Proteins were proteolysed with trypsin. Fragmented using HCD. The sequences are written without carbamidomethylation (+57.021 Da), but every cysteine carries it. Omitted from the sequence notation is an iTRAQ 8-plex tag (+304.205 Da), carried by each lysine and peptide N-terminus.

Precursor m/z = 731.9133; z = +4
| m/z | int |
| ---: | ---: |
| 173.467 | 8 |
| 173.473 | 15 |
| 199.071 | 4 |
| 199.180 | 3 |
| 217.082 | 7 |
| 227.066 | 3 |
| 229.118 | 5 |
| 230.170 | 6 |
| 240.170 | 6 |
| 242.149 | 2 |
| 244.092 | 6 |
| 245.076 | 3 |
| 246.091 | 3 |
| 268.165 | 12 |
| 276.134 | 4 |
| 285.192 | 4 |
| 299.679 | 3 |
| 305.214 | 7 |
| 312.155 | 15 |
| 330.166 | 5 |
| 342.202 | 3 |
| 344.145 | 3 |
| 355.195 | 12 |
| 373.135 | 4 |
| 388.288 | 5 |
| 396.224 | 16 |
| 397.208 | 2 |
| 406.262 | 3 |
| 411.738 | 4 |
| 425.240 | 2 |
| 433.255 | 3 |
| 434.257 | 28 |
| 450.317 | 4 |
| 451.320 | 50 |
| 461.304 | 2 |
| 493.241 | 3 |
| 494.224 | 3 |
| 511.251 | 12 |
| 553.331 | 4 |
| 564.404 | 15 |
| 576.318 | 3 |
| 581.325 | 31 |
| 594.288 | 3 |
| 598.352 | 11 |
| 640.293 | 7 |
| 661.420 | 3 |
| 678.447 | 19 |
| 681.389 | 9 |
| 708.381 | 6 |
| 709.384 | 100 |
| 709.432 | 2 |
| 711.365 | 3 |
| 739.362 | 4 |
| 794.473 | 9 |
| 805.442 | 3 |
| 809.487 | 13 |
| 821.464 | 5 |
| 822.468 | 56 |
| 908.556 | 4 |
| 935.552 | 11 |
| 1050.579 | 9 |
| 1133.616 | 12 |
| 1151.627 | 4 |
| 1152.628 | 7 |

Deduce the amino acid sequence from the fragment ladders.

The precursor ion at m/z 731.9133 carries charge 4+, so its neutral mass is 2923.624 Da.

y series, read from the C-terminus, starting from water plus a proton (19.018):
y1 451.320: +432.302 = K(+304.21)
y2 564.404: +113.084 = L/I
y3 678.447: +114.043 = N
y4 809.487: +131.040 = M
y5 908.556: +99.069 = V
y7 1152.628: +244.072 = tentatively D + E, or M(+15.99) + P, order unknown
Delta mass, final y ion to intact peptide (MH+): 1772.00 = residues left unassigned

Series: b; read from: N-terminus; start: a proton (1.007):
b1 434.257: +433.250 = E with the terminal +304.21
b2 581.325: +147.068 = F
b3 709.384: +128.059 = Q
b4 822.468: +113.084 = L/I
b5 935.552: +113.084 = L/I
b6 1050.579: +115.027 = D
b7 1151.627: +101.048 = T

The complement of y 1152.628 lies 621.38 from b 1151.627: residues left unassigned

These steps get as far as EFQLLDT[621.38][244.072]VMNLK, leaving the gaps open. Each L may be isoleucine.

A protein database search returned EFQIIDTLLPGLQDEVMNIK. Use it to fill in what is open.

621.38 = LLPGLQ (calculated 621.385)
244.072 = DE (calculated 244.070)
Peptide mass: 2923.619 Da (calculated).

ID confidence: confident, 99%
Labelled peaks: 199.071 [int. DT-18] | 217.082 [int. DT] | 227.066 [int. DE-18] | 229.118 [int. ID] | 242.149 [int. QI] | 244.092 [int. QD] | 245.076 [int. DE] | 246.091 [int. MN] | 268.165 [int. LPG] | 276.134 [int. FQ] | 305.214 [whole tag] | 312.155 [int. IDT-18] | 330.166 [int. IDT] | 342.202 [int. IID] | 344.145 [int. DEV] | 373.135 [int. QDE] | 396.224 [int. PGLQ] | 406.262 [a1] | 434.257 [b1] | 451.320 [y1] | 511.251 [int. PGLQD] | 553.331 [a2] | 564.404 [y2] | 581.325 [b2] | 640.293 [int. PGLQDE] | 661.420 [y3-17] | 678.447 [y3] | 681.389 [a3] | 709.384 [b3] | 794.473 [a4] | 805.442 [b4-17] | 809.487 [y4] | 822.468 [b4] | 908.556 [y5] | 935.552 [b5] | 1050.579 [b6] | 1133.616 [b7-18] | 1151.627 [b7] | 1152.628 [y7]